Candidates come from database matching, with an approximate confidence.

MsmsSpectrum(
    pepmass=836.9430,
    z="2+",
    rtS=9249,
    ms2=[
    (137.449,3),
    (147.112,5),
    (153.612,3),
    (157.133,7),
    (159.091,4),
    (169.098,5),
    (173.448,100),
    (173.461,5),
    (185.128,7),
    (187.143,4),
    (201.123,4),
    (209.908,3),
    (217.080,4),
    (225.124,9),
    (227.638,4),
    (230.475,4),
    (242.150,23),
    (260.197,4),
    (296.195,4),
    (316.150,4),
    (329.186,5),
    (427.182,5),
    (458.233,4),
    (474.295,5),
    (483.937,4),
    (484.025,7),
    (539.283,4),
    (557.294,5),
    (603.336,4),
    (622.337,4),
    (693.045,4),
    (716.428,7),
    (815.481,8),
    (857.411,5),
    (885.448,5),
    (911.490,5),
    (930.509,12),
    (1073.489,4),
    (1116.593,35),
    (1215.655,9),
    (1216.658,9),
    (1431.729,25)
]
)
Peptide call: LQSEVWDVLEDVIK
Estimated probability: 99%
Close rivals: none in contention
PTMs: none | Theoretical neutral mass: 1671.8720 Da | Explained intensity: 49% | Measured neutral mass: 1671.871 Da
Fragment matches:
m/z 147.112: y1
m/z 260.197: y2
m/z 474.295: y4
m/z 603.336: y5
m/z 716.428: y6
m/z 815.481: y7
m/z 930.509: y8
m/z 1116.593: y9
m/z 1215.655: y10
m/z 1431.729: y12
m/z 242.150: b2
m/z 329.186: b3
m/z 458.233: b4
m/z 557.294: b5
m/z 225.124: b2-NH3
m/z 539.283: b5-H2O
m/z 217.080: int SE
m/z 316.150: int SEV
m/z 159.091: immonium W
m/z 1216.658: y10 isotope

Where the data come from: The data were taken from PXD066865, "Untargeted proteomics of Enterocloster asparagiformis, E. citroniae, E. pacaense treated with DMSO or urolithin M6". Experimental condition: material: cell lysate; treatment: vehicle (DMSO); time: 4 h. Protease used: trypsin. The measurements were made on Orbitrap Fusion.